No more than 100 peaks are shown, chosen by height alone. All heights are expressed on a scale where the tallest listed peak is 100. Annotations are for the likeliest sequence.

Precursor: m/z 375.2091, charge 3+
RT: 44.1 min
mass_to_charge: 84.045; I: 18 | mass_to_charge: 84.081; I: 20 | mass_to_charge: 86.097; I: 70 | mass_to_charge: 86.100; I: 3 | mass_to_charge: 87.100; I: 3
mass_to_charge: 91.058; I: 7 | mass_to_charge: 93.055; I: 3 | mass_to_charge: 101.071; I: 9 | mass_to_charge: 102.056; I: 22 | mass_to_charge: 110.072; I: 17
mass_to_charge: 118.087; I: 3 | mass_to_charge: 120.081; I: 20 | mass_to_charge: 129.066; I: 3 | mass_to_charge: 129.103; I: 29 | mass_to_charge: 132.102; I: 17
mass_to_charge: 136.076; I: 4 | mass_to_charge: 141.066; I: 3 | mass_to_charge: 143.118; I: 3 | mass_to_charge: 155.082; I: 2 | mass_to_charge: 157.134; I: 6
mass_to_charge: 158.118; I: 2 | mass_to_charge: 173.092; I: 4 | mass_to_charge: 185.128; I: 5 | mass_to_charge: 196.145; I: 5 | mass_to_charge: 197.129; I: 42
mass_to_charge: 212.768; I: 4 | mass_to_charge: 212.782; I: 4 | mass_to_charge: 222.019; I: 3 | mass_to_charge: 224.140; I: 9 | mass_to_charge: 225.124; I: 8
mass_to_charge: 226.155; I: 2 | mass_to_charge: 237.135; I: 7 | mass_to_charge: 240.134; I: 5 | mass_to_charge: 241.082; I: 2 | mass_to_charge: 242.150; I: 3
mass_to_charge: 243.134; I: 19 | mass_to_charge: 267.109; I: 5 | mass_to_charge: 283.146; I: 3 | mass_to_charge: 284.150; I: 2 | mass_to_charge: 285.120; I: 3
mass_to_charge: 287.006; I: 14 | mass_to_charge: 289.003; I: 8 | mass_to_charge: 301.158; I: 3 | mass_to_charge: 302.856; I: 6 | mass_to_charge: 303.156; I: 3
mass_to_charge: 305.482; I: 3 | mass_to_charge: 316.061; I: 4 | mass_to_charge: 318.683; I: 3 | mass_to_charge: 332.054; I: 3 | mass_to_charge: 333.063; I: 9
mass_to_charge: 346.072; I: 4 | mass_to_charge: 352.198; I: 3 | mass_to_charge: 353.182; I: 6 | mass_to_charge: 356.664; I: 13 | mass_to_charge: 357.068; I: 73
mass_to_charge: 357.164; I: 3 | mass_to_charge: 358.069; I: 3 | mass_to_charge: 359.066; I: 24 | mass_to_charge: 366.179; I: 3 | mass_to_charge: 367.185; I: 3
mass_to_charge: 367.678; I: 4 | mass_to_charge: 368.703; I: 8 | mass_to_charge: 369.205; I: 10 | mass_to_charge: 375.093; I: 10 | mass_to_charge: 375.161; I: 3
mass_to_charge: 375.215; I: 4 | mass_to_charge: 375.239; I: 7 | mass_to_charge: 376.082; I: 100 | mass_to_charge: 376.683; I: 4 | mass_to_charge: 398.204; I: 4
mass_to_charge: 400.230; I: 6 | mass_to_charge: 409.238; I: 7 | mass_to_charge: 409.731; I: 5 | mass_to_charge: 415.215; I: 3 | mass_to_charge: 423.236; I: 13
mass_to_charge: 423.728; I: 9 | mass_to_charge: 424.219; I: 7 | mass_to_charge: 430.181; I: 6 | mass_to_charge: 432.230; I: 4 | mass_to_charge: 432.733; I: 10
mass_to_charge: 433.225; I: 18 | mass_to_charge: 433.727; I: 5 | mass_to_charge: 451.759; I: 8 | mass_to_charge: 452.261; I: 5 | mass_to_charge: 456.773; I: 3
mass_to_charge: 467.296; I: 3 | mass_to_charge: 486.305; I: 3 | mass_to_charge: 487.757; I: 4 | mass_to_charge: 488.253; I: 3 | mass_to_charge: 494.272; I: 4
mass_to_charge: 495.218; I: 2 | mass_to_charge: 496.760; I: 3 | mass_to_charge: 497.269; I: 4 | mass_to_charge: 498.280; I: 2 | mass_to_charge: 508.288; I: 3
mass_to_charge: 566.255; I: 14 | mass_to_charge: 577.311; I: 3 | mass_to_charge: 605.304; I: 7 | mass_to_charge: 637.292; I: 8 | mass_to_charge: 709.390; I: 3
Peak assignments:
mz,ion
132.102,y1
398.204,y3
497.269,y4
498.280,y8^2+
242.150,b2
496.760,b8^2+
243.134,y2-H2O
240.134,y4-H2O^2+
368.703,y6-H2O^2+
432.733,y7-H2O^2+
433.225,y7-NH3^2+
224.140,b2-H2O
225.124,b2-NH3
352.198,b3-H2O
353.182,b3-NH3
709.390,b6-NH3
423.236,b7-H2O^2+
423.728,b7-NH3^2+
487.757,b8-H2O^2+
101.071,a1
369.205,precursor-H2O^3+
366.179,internal VHE
494.272,internal EKVH
84.045,Imm-E-H2O
84.081,Imm-K-NH3
86.097,Imm-L/I
102.056,Imm-E
110.072,Imm-H
87.100,Imm-L/I M+1
433.727,y7-NH3^2+ M+1
Proposed peptides:
#1 QLQEKVHEL - 0.99
Modifications: none; Elemental formula: C49H82N14O16; Calculated mass: 1122.6033 Da; Mass error: +1.9 ppm; From protein: Protein fantom (RPGRIP1L, Q68CZ1); Location: 114-122; Taxon: Homo sapiens; Observed mass: 1122.605 Da

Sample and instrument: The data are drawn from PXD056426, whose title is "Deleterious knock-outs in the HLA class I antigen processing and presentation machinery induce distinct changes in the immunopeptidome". This one is from Homo sapiens. Experimental condition: strain: HAP1; material: cultured cells; extract: HLA class I immunopeptides (W6/32 immunoprecipitation). The samples were not digested with a protease. The peptide ions were fragmented by HCD; the mass spectrometer was Q Exactive HF.